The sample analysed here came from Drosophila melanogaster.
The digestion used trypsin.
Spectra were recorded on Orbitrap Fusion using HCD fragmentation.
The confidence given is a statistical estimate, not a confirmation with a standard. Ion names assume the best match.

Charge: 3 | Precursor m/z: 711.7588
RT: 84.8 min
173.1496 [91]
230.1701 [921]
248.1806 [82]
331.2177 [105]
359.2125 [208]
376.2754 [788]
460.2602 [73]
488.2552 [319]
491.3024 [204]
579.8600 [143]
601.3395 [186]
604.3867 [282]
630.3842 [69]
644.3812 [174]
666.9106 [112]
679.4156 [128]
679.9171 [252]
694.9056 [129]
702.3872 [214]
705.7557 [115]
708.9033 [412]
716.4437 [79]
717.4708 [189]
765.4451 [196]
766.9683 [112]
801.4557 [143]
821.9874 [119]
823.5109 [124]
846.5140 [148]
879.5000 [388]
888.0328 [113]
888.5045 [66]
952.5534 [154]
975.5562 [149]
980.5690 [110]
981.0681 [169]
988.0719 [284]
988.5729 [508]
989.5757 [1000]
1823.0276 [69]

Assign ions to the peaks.
230.17 intact tag
376.28 y1
708.90 b8++
879.50 b11++
488.26 b2
604.39 y3
702.39 b4
359.21 b1
491.30 y2
765.45 b9++
717.47 y4
601.34 b3
644.38 b7++
975.56 y6
846.51 y5
801.46 b5
579.86 b6++
823.51 y10++
821.99 b10++
705.76 precursor-H2O+++
888.03 y11++
766.97 y9++
666.91 y7++
331.22 a1
716.44 y8++
460.26 a2

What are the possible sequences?
  (+229.16)-EELTVK(+229.16)EEILDK(+229.16) (99%)

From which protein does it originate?
Bent, isoform F (bt, D1YSG0), residues 894 to 905; it is shared, with other genes numbering 1.

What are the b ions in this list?
b1, b2, b3, b4, b5, b6, b7, b8, b9, b10 and b11.

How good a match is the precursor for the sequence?
The calculated m/z equals 711.7589; accordingly, the error equals -0.1 ppm.

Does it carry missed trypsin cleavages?
Count: 1. Location: after K6.